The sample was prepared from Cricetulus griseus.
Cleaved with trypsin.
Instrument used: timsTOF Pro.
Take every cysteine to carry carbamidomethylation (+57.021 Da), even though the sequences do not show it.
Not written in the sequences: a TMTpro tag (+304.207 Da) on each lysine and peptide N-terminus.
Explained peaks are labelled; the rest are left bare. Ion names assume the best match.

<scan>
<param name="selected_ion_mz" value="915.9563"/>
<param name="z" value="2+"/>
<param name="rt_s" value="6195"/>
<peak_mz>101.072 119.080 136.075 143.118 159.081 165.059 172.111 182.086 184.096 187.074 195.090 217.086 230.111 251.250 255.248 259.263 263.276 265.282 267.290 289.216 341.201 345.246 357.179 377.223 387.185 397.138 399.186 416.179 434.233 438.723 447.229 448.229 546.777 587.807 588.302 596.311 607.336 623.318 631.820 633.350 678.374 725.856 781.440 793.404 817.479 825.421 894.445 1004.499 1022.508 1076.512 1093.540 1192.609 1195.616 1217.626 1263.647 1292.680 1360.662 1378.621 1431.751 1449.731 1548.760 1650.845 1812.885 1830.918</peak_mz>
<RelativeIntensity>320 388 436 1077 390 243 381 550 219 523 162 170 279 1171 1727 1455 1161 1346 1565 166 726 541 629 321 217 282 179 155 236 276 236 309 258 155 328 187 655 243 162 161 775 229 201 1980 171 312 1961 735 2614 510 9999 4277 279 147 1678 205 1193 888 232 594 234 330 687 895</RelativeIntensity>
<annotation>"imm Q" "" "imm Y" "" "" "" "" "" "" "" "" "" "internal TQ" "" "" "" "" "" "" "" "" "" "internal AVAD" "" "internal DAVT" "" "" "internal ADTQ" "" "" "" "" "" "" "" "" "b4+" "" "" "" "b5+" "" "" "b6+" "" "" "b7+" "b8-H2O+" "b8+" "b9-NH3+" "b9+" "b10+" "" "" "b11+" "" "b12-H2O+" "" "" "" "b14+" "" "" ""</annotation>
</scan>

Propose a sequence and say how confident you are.
SGSAADTQAVADAVTY
Posterior probability: 0.99
Other candidates: none